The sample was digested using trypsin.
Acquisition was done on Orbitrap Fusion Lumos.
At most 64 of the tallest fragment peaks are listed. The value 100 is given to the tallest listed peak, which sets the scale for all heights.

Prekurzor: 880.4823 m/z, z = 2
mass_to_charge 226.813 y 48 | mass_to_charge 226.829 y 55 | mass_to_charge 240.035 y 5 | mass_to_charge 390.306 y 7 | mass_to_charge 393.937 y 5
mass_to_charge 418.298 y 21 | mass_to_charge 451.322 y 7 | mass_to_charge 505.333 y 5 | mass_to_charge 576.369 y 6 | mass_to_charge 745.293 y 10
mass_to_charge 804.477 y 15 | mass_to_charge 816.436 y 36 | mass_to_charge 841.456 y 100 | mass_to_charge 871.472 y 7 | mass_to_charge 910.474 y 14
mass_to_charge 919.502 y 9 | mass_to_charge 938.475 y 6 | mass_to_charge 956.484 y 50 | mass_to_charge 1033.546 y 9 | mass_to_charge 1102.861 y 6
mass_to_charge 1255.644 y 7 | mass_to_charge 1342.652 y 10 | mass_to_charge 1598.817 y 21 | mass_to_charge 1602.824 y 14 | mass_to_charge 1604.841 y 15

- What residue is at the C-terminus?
  Arginine, i.e. R.

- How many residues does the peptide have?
  Length: 13 residues.

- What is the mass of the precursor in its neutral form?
  1758.950 Da, found by subtracting 1.00728 from the m/z and multiplying the difference by 2.

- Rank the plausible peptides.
  [TMTpro]-LSALDN[Deamidated]GGIYLYR [99%]

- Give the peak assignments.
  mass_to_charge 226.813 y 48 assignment unassigned | mass_to_charge 226.829 y 55 assignment unassigned | mass_to_charge 240.035 y 5 assignment unassigned | mass_to_charge 390.306 y 7 assignment a1 | mass_to_charge 393.937 y 5 assignment unassigned
mass_to_charge 418.298 y 21 assignment b1 | mass_to_charge 451.322 y 7 assignment unassigned | mass_to_charge 505.333 y 5 assignment b2 | mass_to_charge 576.369 y 6 assignment b3 | mass_to_charge 745.293 y 10 assignment unassigned
mass_to_charge 804.477 y 15 assignment b5 | mass_to_charge 816.436 y 36 assignment unassigned | mass_to_charge 841.456 y 100 assignment y7 | mass_to_charge 871.472 y 7 assignment p-18(2+) | mass_to_charge 910.474 y 14 assignment unassigned
mass_to_charge 919.502 y 9 assignment b6 | mass_to_charge 938.475 y 6 assignment unassigned | mass_to_charge 956.484 y 50 assignment y8 | mass_to_charge 1033.546 y 9 assignment b8 | mass_to_charge 1102.861 y 6 assignment unassigned
mass_to_charge 1255.644 y 7 assignment y11 | mass_to_charge 1342.652 y 10 assignment y12 | mass_to_charge 1598.817 y 21 assignment unassigned | mass_to_charge 1602.824 y 14 assignment unassigned | mass_to_charge 1604.841 y 15 assignment unassigned